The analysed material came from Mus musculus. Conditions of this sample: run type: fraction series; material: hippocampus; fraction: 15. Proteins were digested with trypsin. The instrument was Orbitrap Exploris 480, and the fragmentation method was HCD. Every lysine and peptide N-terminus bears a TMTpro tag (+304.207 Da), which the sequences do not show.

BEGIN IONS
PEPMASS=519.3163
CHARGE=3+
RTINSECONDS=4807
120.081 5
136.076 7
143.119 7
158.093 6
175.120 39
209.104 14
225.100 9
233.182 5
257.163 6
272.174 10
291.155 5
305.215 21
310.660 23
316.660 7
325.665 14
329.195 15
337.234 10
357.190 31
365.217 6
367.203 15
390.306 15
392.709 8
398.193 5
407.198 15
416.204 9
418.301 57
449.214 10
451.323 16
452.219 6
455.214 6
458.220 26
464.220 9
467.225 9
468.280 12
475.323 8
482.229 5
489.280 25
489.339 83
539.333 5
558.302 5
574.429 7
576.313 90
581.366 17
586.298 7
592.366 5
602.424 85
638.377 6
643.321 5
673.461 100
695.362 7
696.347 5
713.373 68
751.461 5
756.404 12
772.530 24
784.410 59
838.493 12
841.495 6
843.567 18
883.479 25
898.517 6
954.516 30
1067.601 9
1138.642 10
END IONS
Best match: LAIAVAHSSQVR
P(correct): 0.99
Elemental formula: C62[13C]7H119N19[15N]2O19 | Calculated mass: 1554.9167 Da | Precursor mass error: +6.7 ppm | Source protein: Leucine-rich repeat-containing protein 73 (Lrrc73, B2RWC4) | Taxon: Mus musculus | Neutral mass: 1554.927 Da
Annotated peaks:
mz,ion
158.093,y_1-NH3
175.120,y_1
209.104,internal AH
225.100,internal HS
257.163,y_2-NH3
305.215,intact tag
357.190,y_6^2
390.306,a_1
392.709,y_7^2
418.301,b_1
489.280,y_4
489.339,b_2
558.302,y_5-H2O
574.429,a_3
576.313,y_5
602.424,b_3
673.461,b_4
695.362,y_6-H2O
696.347,y_6-NH3
713.373,y_6
772.530,b_5
784.410,y_7
843.567,b_6
883.479,y_8
954.516,y_9
1067.601,y_10
1138.642,y_11